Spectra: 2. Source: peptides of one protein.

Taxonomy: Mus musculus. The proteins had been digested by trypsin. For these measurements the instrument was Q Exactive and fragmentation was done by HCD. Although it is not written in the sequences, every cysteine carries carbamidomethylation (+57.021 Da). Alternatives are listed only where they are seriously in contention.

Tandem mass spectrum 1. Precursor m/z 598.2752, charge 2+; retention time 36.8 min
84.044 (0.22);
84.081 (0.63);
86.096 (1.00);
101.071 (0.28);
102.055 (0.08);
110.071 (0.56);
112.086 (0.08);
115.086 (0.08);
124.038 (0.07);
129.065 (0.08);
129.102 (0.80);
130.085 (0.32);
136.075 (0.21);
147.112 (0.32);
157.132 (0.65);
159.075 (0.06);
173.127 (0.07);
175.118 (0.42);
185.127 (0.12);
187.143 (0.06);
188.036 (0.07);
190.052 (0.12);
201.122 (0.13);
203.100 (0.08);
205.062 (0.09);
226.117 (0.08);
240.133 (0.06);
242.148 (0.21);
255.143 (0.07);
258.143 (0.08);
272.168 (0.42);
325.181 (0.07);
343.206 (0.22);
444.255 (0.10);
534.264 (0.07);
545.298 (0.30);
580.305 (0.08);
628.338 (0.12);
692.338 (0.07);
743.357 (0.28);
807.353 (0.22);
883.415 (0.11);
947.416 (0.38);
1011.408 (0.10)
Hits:
* ALGM[Oxidation]DM[Oxidation]TTAPR, firm, 99%
Matched peaks:
| m/z | ion |
|---|---|
| 86.096 | L/I immonium |
| 112.086 | R-NH3 immonium |
| 157.132 | a2 |
| 175.118 | y1 |
| 185.127 | b2 |
| 203.100 | internal TT |
| 205.062 | internal GM[Oxidation] |
| 242.148 | b3 |
| 255.143 | y2-NH3 |
| 272.168 | y2 |
| 343.206 | y3 |
| 444.255 | y4 |
| 545.298 | y5 |
| 628.338 | y6-CH4SO |
| 692.338 | y6 |
| 743.357 | y7-CH4SO |
| 807.353 | y7 |
| 947.416 | y9-CH4SO |
| 1011.408 | y9 |

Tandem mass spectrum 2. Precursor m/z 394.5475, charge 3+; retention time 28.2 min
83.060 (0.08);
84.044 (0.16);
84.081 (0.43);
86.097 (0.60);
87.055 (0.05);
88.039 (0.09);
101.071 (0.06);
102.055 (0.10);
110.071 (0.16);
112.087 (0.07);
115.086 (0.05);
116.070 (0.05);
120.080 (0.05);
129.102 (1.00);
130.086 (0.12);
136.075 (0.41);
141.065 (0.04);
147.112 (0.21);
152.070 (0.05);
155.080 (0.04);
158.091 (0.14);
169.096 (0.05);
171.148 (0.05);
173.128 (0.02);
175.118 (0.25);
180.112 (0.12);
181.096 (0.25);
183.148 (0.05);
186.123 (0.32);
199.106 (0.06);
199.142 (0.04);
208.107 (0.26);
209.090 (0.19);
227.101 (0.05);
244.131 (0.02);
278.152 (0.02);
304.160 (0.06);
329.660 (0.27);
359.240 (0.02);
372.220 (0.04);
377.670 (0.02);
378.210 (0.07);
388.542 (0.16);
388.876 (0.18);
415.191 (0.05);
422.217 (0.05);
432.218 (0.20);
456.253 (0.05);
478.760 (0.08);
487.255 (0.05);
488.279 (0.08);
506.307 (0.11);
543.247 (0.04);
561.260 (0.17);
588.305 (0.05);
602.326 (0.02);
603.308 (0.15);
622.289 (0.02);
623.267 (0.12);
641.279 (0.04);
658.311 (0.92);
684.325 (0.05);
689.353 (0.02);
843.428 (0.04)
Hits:
* QPLGKPEQER, firm, 99%
Matched peaks:
| m/z | ion |
|---|---|
| 84.044 | E-H2O immonium |
| 84.081 | K-NH3 immonium |
| 86.097 | L/I immonium |
| 101.071 | a1 |
| 102.055 | E immonium |
| 112.087 | R-NH3 immonium |
| 158.091 | y1-NH3 |
| 175.118 | y1 |
| 186.123 | internal GK |
| 199.106 | internal PE-CO |
| 208.107 | b2-H2O |
| 209.090 | b2-NH3 |
| 227.101 | internal PE |
| 304.160 | y2 |
| 329.660 | y5++ |
| 378.210 | b4-H2O |
| 388.542 | precursor-H2O+++ |
| 388.876 | precursor-H2O+++ 13C |
| 415.191 | y3-NH3 |
| 422.217 | y7++ |
| 432.218 | y3 |
| 478.760 | y8++ |
| 506.307 | b5-H2O |
| 543.247 | y4-H2O |
| 561.260 | y4 |
| 641.279 | y5-NH3 |
| 658.311 | y5 |
| 843.428 | y7 |

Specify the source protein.
Protein bassoon (Bsn, O88737).